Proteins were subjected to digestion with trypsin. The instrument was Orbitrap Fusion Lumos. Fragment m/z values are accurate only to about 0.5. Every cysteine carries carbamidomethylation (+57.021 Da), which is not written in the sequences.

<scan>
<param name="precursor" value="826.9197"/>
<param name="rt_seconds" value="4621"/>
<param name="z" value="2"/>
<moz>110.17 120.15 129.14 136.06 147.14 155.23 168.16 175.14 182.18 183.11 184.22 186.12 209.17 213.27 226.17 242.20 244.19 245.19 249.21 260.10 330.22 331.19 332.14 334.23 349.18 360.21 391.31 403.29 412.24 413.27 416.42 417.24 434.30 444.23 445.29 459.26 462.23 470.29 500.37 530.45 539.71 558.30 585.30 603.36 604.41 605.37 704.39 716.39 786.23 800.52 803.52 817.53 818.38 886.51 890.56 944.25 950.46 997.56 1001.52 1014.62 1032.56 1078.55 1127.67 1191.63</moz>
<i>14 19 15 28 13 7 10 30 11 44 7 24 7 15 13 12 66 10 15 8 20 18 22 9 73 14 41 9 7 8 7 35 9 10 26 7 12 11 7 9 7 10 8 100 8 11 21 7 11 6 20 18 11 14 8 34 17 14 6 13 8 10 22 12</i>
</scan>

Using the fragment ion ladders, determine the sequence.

The precursor m/z of 826.9197 at charge 2+ translates to a neutral mass of 1651.825 Da.

y ladder, read from the C-terminal end, beginning with water plus a proton (19.018):
y1 147.14: +128.12 = K/Q
y2 244.19: +97.05 = P
y3 391.31: +147.12 = F
y5 603.36: +212.05 = possibly D + P, or L/I + V
y6 716.39: +113.03 = L/I
y7 803.52: +87.13 = S
y8 950.46: +146.94 = perhaps F, or M(+15.99)
y9 1078.55: +128.09 = K/Q
y10 1191.63: +113.08 = L/I
From the final y ion to the full peptide (MH+): 461.20 = a gap (residues unknown)

Reading the b ions from the N-terminus, with a proton (1.007) as the start:
b2 186.12: +185.11 = possibly A + N, or G + K/Q
b3 349.18: +163.06 = Y
b4 462.23: +113.05 = L/I

From these steps alone: {185.11}YLL(K/Q){146.94}SL{212.05}FP(K/Q). I and L are not distinguished.

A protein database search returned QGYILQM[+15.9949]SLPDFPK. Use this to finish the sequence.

185.11 Da is QG, whose residues add up to 185.080.
146.94 Da is M[+15.9949], whose residues add up to 147.035.
212.05 Da is PD, whose residues add up to 212.080.
Its calculated mass is 1651.828 Da, and the precursor gives 1651.825.

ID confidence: confident
Assigned peaks: 120.15 (imm F); 129.14 (y1-H2O); 136.06 (imm Y); 147.14 (y1); 168.16 (b2-H2O); 186.12 (b2); 226.17 (y2-H2O); 244.19 (y2); 332.14 (b3-NH3); 349.18 (b3); 391.31 (y3); 434.30 (a4); 444.23 (b4-H2O); 445.29 (b4-NH3); 462.23 (b4); 539.71 (y9^2); 558.30 (b5-NH3); 585.30 (y5-H2O); 603.36 (y5); 604.41 (y5 isotope); 716.39 (y6); 803.52 (y7); 950.46 (y8); 1032.56 (b9-H2O); 1078.55 (y9); 1191.63 (y10)